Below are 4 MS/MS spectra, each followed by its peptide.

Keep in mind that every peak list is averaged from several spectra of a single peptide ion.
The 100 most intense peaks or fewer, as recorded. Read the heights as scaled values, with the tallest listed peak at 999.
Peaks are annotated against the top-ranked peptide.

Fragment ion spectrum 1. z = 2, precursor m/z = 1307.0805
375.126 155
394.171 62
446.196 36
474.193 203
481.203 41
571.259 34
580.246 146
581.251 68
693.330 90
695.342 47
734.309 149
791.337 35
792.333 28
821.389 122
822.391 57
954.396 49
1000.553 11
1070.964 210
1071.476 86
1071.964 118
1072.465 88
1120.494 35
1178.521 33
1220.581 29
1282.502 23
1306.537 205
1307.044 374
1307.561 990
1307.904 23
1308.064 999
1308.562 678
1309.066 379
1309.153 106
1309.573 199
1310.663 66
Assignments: 375.13 b3; 394.17 y3; 446.20 a4; 474.19 b4; 481.20 internal-PYGY; 571.26 b5; 580.25 y4; 581.25 y4 13C; 693.33 y5; 734.31 b6; 791.34 b7; 792.33 b7 13C; 821.39 y6; 822.39 y6 13C; 954.40 b8
Match: C[Carbamidomethyl]VDVPYGYYYNGNQVQLWSC[Carbamidomethyl]K
P(correct): 0.99
Theoretical neutral mass: 2612.1464 Da; Stretches of unproven order: C1-D3, Y9-V15, S19-K21

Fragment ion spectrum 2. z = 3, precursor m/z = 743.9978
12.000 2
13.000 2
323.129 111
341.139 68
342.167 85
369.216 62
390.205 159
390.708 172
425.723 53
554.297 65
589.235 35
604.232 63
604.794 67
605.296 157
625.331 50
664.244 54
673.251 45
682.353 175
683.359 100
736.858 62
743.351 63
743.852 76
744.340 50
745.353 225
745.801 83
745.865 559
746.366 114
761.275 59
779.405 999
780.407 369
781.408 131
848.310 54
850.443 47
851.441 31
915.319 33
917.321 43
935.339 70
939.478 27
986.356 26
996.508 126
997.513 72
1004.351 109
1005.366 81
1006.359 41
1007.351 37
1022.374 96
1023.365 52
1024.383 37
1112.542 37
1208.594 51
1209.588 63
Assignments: 342.17 b4; 369.22 y3; 390.21 y8++; 425.72 y9++; 554.30 y5; 589.24 b6; 604.79 y13++; 625.33 y6; 682.35 y7; 683.36 y7 13C; 761.28 b8; 779.41 y8; 780.41 y8 13C; 781.41 y8 13C2; 848.31 b9; 850.44 y9; 851.44 y9 13C; 917.32 b10-H2O; 935.34 b10; 1004.35 b11-H2O; 1005.37 b11-H2O 13C; 1006.36 b11-H2O 13C2; 1007.35 b11-H2O 13C3; 1022.37 b11; 1023.37 b11 13C; 1024.38 b11 13C2; 1208.59 y13; 1209.59 y13 13C
Match: AQAAC[Carbamidomethyl]SGDSSSPSSSAPGAGQPPR
P(correct): 0.99
Theoretical neutral mass: 2228.9716 Da; Stretches of unproven order: A1-A4, C5-S6, G7-D8, P12-S15, G20-Q21, P22-R24

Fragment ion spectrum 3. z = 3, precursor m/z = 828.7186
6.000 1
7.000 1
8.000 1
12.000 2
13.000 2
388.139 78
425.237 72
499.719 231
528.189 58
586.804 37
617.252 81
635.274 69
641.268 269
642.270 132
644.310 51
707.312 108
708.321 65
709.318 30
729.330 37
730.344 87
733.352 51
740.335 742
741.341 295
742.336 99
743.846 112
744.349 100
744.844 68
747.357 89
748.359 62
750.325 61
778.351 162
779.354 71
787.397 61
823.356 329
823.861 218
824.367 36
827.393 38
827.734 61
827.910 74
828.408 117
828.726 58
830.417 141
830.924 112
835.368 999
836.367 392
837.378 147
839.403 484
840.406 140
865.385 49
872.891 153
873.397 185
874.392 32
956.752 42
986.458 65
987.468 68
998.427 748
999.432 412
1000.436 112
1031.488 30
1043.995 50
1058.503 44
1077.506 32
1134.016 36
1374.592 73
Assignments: 388.14 internal-TGDN; 425.24 internal-PDLV; 499.72 y10++; 528.19 b5; 641.27 b6; 642.27 b6 13C; 707.31 y7; 708.32 y7 13C; 709.32 y7 13C2; 740.34 b7; 741.34 b7 13C; 742.34 b7 13C2; 778.35 y8; 779.35 y8 13C; 823.36 y16++; 823.86 y16++ 13C; 824.37 y16++ 13C2; 835.37 y9; 836.37 y9 13C; 837.38 y9 13C2; 839.40 b8; 840.41 b8 13C; 872.89 y17++; 873.40 y17++ 13C; 986.46 b9; 987.47 b9 13C; 998.43 y10; 999.43 y10 13C; 1000.44 y10 13C2; 1134.02 y22-NH3++
Match: AEDPDLVVFTGDNIYGADSTDAAK
P(correct): 0.90
Theoretical neutral mass: 2483.1340 Da; Stretches of unproven order: A1-D5, T10-I14, D18-K24

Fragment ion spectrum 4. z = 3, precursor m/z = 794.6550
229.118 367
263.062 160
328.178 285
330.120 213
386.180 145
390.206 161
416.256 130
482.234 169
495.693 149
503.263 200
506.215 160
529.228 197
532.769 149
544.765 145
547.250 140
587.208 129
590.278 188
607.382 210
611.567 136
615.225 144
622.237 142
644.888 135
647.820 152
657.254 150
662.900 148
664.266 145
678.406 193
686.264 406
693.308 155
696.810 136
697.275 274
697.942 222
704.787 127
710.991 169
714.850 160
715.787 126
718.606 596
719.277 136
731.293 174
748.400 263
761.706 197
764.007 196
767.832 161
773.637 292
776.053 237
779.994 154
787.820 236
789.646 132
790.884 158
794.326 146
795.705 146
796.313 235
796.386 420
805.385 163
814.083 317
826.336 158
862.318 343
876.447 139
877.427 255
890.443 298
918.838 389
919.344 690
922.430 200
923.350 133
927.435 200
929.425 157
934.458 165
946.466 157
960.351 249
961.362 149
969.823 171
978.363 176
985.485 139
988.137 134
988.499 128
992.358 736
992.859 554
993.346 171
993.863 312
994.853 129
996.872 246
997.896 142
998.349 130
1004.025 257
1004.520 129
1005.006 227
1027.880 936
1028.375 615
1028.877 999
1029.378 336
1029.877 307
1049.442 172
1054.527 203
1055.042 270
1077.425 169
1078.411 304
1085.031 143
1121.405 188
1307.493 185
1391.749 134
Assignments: 229.12 b2; 328.18 b3; 495.69 y7++; 718.61 y17+++; 731.29 y11++; 918.84 y14++; 919.34 y14++ 13C; 960.35 b9-H2O; 961.36 b9-H2O 13C; 978.36 b9; 992.36 y15++; 992.86 y15++ 13C; 993.35 y15++ 13C2; 993.86 y15++ 13C3; 1027.88 y16++; 1028.38 y16++ 13C; 1028.88 y16++ 13C2; 1029.38 y16++ 13C3; 1049.44 a10; 1077.43 b10
Match: DLVAM[Oxidation]DMEGVWEEMEEC[Carbamidomethyl]HR
P(correct): 0.85
Theoretical neutral mass: 2380.9432 Da; Stretches of unproven order: D1-L2, D6-E8, W11-E12, E13-R19

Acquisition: The material is from Zea mays. Spectra were acquired by CID fragmentation.